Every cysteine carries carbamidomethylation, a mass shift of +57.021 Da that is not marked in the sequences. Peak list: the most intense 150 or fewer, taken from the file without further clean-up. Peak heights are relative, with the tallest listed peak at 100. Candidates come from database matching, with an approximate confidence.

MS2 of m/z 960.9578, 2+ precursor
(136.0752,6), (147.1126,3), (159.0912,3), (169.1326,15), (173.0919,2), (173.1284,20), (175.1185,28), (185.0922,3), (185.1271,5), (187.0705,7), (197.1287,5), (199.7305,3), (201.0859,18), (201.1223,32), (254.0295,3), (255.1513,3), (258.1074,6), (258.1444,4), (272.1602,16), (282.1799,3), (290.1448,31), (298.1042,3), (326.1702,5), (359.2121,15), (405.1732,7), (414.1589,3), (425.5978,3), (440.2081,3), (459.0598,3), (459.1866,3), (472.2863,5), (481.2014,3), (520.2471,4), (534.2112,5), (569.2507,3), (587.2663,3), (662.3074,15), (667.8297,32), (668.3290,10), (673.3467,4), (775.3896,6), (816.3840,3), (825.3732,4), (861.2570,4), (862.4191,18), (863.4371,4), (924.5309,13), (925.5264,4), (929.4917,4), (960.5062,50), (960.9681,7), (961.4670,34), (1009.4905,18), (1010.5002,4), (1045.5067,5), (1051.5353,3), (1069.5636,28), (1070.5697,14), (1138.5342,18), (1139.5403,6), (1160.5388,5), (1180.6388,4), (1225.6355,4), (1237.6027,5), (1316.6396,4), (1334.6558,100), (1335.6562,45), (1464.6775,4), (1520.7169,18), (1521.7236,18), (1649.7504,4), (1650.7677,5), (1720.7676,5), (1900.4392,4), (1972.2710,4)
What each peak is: [(175.1185, "y1"), (290.1448, "y2"), (405.1732, "y3"), (534.2112, "y4"), (662.3074, "y5"), (775.3896, "y6"), (862.4191, "y7"), (1009.4905, "y8"), (1138.5342, "y9"), (1237.6027, "y10"), (1334.6558, "y11"), (667.8297, "y11^2"), (1520.7169, "y13"), (1649.7504, "y14"), (825.3732, "y14^2"), (201.1223, "b2"), (272.1602, "b3"), (587.2663, "b6"), (816.3840, "b15^2"), (1316.6396, "y11-H2O"), (440.2081, "b5-H2O"), (569.2507, "b6-H2O"), (173.1284, "a2"), (169.1326, "int PV-CO"), (173.0919, "int AE-CO"), (185.1271, "int LA"), (187.0705, "int EG"), (197.1287, "int PV"), (201.0859, "int AE"), (258.1074, "int AEG"), (258.1444, "int KE"), (326.1702, "int EPV"), (668.3290, "y11^2+i"), (1010.5002, "y8+i"), (1139.5403, "y9+i"), (1335.6562, "y11+i"), (1521.7236, "y13+i"), (1650.7677, "y14+i")]
Proposed sequence: SLAEGEPVEFSIKEDDR - 90%
Mods: none
Calculated mass: 1919.9113 Da
Error: -5.3 ppm
Explained intensity: 67%
Bond coverage: 14 of 16
Source protein: CSD domain-containing protein (PHATRDRAFT_12737, B7G0Q6)
Residues whose order the peaks leave open: S1-L2, G5-E6

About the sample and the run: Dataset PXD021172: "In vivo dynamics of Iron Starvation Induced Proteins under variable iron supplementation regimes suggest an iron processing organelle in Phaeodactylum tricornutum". The sample derives from Phaeodactylum tricornutum. Conditions of this sample: material: cells. Enzymatic digestion was performed using trypsin. Data were collected on Q Exactive Plus.